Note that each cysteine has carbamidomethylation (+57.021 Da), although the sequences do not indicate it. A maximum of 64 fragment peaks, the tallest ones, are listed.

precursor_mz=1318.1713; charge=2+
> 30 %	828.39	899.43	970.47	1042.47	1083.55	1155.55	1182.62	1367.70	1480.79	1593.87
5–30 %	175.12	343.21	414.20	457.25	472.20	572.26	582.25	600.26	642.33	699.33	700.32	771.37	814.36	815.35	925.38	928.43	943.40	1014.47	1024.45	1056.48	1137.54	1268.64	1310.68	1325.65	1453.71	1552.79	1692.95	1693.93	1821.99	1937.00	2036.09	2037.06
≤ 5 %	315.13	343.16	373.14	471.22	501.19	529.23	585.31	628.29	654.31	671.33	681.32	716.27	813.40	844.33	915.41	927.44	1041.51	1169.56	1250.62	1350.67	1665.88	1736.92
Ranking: {"AGVDAGEVDEVILGQVLAAGEGQNPAR": 0.99}
Modifications: none | Matched intensity: 90% | Backbone bonds with an ion: 22 of 26 | Order taken from the database: A1-D4, P25-A26
Assignments: y1 175.12, y3 343.21, y4 457.25, y5 585.31, y6 642.33, y7 771.37, y8 828.39, y9 899.43, y10 970.47, y11 1083.55, y12 1182.62, y13 1310.68, y14 1367.70, y15 1480.79, y16 1593.87, y17 1692.95, y18 1821.99, y19 1937.00, y20 2036.09, b4 343.16, b5 414.20, b6 471.22, b7 600.26, b8 699.33, b9 814.36, b10 943.40, b11 1042.47, b12 1155.55, b13 1268.64, b14 1325.65, b15 1453.71, b16 1552.79, b17 1665.88, b18 1736.92, y14-NH3 1350.67, b7-H2O 582.25, b8-H2O 681.32, b10-H2O 925.38, b11-H2O 1024.45, b12-H2O 1137.54, b13-H2O 1250.62, a7 572.26, a8 671.33, a10 915.41, a11 1014.47, internal-EGQ 315.13, internal-DAGE 373.14

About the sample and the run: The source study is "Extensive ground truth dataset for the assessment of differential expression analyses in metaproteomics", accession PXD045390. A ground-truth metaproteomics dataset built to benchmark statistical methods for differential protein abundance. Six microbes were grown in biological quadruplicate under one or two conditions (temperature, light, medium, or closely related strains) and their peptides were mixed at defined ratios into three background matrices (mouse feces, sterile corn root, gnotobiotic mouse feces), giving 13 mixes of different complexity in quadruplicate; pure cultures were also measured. Protease: trypsin. Precursors were fragmented using HCD; instrument: Orbitrap Exploris 480.